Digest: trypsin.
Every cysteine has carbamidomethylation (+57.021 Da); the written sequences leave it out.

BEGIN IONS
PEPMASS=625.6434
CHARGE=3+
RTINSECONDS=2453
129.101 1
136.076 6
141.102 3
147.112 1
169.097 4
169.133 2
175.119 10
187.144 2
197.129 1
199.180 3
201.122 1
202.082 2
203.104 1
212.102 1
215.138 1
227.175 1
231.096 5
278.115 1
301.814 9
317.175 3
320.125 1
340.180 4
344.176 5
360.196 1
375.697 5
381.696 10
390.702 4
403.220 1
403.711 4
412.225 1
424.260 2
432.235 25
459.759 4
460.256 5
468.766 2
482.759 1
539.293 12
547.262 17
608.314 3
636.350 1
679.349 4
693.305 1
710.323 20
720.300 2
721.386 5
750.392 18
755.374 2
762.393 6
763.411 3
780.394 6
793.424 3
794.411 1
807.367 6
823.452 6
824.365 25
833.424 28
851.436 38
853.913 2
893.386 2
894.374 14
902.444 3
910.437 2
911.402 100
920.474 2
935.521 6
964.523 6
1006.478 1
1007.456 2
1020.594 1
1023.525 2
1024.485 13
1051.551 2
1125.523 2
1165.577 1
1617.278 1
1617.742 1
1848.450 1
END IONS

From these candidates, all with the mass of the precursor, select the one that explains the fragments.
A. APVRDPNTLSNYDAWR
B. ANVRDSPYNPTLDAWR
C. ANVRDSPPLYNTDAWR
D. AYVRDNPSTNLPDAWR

Candidate A: APVRDPNTLSNYDAWR. Matches among the b and y ions: 20 for A, 4 for B, 4 for C and 4 for D.

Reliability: firm
Ion assignments:
136.076  immonium Y
141.102  a2+
169.097  b2+
169.133  internal PV-CO
175.119  y1+
187.144  internal TL-CO
197.129  internal PV
201.122  internal LS
202.082  internal SN
212.102  internal PN
215.138  internal TL
278.115  internal NY
344.176  y2-NH3+
375.697  b7++
424.260  b4+
432.235  y3+
482.759  b9++
539.293  b5+
547.262  y4+
636.350  b6+
679.349  internal PVRDPN
693.305  y5-NH3+
710.323  y5+
750.392  b7+
824.365  y6+
833.424  b8-H2O+
851.436  b8+
853.913  y14++
893.386  y7-H2O+
894.374  y7-NH3+
902.444  y15++
911.402  y7+
964.523  b9+
1006.478  y8-H2O+
1007.456  y8-NH3+
1024.485  y8+
1051.551  b10+
1125.523  y9+